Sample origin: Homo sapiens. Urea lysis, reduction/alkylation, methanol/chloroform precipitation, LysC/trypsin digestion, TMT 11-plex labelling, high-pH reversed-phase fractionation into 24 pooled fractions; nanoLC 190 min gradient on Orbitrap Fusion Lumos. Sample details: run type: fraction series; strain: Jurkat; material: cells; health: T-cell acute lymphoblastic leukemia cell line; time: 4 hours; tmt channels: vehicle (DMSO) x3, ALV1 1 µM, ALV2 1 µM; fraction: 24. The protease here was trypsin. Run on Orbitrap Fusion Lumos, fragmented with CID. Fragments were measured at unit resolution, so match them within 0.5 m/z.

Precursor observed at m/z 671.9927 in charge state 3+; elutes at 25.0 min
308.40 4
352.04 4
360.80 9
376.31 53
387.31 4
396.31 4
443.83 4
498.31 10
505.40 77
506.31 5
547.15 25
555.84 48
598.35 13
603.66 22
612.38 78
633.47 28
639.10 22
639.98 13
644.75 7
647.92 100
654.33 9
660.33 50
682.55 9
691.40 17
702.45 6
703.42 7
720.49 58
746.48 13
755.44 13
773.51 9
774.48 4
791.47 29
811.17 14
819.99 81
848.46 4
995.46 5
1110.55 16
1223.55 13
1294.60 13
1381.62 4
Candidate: (+229.16)-GM(+15.99)ENGNM(+15.99)DLASQEK(+229.16)
Match confidence: 99%
Mods: a TMT 6/10/11-plex tag on the N-terminus, oxidation on M2, oxidation on M7 and a TMT 6/10/11-plex tag on K14
Molecular formula: C75[13C]8H138N20[15N]2O31S2
Theoretical neutral mass: 2012.9549 Da
Cleavages seen: 8 of 13
From protein: Oxysterol-binding protein-related protein 2 (OSBPL2, Q9H1P3)
Protein's organism: Homo sapiens
Observed mass: 2012.956 Da
Stretches of unproven order: G1-N6
Peak annotations:
360.80 → y(4)^2+
376.31 → y(1)
396.31 → y(5)^2+
498.31 → b(7)^2+
505.40 → y(2)
506.31 → y(2) M+1
555.84 → b(8)^2+
612.38 → b(9)^2+
633.47 → y(3)
639.10 → b(10)-H2O^2+
647.92 → b(10)^2+
660.33 → b(4)-NH3 or y(10)-H2O^2+
682.55 → b(11)-H2O^2+
691.40 → b(11)^2+
702.45 → y(4)-H2O
703.42 → y(4)-NH3
720.49 → y(4)
746.48 → b(12)-H2O^2+
755.44 → b(12)^2+
773.51 → y(5)-H2O
791.47 → y(5)
811.17 → b(13)-H2O^2+
819.99 → b(13)^2+
848.46 → b(6)
995.46 → b(7)
1110.55 → b(8)
1223.55 → b(9)
1294.60 → b(10)
1381.62 → b(11)